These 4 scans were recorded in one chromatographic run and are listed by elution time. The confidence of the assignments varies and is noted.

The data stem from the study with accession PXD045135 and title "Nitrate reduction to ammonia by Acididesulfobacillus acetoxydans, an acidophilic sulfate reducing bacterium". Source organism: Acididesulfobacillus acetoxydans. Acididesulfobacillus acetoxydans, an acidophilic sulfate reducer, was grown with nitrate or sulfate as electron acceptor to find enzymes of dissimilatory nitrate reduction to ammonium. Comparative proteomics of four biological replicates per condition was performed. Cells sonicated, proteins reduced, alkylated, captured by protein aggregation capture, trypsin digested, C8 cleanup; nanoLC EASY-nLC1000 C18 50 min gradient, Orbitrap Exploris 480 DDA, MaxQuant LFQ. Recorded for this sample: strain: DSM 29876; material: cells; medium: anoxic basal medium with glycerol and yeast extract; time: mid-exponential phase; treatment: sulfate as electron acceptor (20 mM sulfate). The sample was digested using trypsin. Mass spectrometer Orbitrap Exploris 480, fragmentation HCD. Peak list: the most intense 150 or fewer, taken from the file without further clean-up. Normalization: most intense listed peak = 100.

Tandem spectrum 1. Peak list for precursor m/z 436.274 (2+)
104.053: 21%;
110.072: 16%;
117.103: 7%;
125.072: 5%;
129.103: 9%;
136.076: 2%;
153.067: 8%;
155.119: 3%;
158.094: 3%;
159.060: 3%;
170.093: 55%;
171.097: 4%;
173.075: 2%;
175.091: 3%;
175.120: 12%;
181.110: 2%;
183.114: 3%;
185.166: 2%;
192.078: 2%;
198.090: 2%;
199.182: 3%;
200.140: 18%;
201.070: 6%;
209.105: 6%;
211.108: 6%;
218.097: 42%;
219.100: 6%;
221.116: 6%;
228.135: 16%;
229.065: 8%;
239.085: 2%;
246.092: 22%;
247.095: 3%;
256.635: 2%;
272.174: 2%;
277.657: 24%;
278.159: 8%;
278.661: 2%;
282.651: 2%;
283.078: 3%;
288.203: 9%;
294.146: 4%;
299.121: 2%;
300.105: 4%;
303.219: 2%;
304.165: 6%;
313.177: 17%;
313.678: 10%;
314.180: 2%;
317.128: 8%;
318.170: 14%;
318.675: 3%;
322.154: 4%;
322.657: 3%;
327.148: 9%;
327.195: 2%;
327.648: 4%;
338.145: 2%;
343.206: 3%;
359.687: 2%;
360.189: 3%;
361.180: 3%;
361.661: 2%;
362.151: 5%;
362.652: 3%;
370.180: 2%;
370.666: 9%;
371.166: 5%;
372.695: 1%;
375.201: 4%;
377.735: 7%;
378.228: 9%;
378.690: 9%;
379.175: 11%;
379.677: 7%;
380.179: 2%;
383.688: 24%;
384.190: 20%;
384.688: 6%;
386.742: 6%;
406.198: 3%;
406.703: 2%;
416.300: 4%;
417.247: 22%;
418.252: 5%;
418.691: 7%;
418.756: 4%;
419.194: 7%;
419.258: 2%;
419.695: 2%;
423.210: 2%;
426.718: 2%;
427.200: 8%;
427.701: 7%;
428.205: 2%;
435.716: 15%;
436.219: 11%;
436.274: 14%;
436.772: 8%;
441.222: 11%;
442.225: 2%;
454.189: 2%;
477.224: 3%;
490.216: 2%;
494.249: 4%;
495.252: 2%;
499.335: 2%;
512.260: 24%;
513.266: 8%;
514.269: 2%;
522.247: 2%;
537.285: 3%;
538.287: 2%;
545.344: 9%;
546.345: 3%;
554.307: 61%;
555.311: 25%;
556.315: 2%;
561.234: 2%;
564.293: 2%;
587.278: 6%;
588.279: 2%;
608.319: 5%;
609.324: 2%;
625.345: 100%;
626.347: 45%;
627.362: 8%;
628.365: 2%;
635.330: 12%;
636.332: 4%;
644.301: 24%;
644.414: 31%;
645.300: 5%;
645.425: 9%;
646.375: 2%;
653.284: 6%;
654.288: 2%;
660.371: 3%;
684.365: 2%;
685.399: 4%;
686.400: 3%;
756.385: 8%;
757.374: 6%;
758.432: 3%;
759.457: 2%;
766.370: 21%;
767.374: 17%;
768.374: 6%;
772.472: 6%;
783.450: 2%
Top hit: VQVEKLR (high)
Formula: C38H70N12O11; Monoisotopic mass: 870.5287 Da; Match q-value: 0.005; Observed mass: 870.533 Da
Identified fragments:
644.414	y5
200.140	a2
228.135	b2
436.274	precursor^2
175.120	y1
288.203	y2
378.228	y6-NH3^2
545.344	y4
436.772	precursor^2+i
377.735	y6-H2O^2
211.108	b2-NH3
772.472	y6
386.742	y6^2
416.300	y3
546.345	y4+i
158.094	y1-NH3
Probable co-eluting peptide: NMAHERI, charge 2, m/z 435.72; its peaks: b2 246.092, b3 317.128, y3 417.247, b4 454.189, y4 554.307, y5 625.345, y6 756.385

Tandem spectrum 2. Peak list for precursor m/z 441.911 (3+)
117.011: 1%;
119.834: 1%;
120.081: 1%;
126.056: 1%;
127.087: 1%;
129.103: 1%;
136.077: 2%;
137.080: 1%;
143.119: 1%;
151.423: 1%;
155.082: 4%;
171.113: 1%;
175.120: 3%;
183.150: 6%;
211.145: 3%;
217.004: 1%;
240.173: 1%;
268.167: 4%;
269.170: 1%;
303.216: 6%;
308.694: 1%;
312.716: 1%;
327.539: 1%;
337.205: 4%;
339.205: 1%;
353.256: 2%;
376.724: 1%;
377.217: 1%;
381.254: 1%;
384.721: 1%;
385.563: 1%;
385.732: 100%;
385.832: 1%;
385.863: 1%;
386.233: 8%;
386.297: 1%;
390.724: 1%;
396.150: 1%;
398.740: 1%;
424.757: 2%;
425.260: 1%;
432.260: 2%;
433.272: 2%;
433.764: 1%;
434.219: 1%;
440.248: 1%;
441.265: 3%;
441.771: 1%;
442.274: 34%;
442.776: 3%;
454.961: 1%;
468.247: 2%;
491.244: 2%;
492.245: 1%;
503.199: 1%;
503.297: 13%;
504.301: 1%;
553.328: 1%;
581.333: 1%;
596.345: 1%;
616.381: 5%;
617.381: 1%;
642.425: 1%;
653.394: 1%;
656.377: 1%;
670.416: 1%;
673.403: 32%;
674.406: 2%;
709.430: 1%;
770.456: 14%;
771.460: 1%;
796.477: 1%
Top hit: no confident match
Observed mass: 1322.711 Da

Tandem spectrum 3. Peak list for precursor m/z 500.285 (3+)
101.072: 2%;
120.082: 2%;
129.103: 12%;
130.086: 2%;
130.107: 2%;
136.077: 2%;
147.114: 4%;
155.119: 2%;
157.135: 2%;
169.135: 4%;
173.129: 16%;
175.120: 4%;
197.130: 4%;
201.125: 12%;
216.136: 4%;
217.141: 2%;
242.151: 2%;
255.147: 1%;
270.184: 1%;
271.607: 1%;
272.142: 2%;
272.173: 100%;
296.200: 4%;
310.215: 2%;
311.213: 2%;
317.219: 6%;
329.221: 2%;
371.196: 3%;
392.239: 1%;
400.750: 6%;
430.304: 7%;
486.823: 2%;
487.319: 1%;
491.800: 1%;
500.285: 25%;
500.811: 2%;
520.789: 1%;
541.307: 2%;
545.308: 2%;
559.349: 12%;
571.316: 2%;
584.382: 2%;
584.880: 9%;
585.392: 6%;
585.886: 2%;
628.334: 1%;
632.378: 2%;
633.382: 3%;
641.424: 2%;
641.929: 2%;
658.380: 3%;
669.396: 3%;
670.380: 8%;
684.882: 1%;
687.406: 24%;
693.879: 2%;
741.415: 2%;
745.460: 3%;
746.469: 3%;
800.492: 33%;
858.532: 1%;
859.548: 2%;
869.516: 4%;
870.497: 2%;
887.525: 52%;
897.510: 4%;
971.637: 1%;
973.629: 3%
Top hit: unidentified
Observed mass: 1497.833 Da
A peptide near this m/z would explain some peaks: LSLQELGLK, charge 2, m/z 500.81; its peaks: y1 147.114, b2 201.125, y3 317.219, y4 430.304, y5 559.349, y6 687.406, b7 741.415, y7 800.492, y8 887.525

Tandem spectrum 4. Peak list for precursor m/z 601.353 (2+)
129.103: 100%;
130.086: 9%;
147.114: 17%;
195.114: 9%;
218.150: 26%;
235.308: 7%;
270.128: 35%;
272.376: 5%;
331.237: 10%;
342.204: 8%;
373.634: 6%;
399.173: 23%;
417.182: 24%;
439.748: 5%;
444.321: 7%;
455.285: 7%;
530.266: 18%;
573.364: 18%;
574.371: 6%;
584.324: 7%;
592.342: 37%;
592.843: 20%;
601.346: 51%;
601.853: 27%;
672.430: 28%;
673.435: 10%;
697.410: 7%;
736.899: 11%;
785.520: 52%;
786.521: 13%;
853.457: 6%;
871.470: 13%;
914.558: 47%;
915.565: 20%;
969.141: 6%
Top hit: (ac)-EMVKVLEALK (low); alternatively EMVK(ac)VLEALK (very low)
Observed mass: 1200.691 Da
Identified fragments for the first candidate:
129.103	y1-H2O
592.342	precursor-H2O^2
672.430	y6
592.843	precursor-H2O^2+i
573.364	y5
530.266	b4
147.114	y1
871.470	b7
331.237	y3
673.435	y6+i
130.086	y1-NH3
342.204	internal VLE
853.457	b7-H2O
574.371	y5+i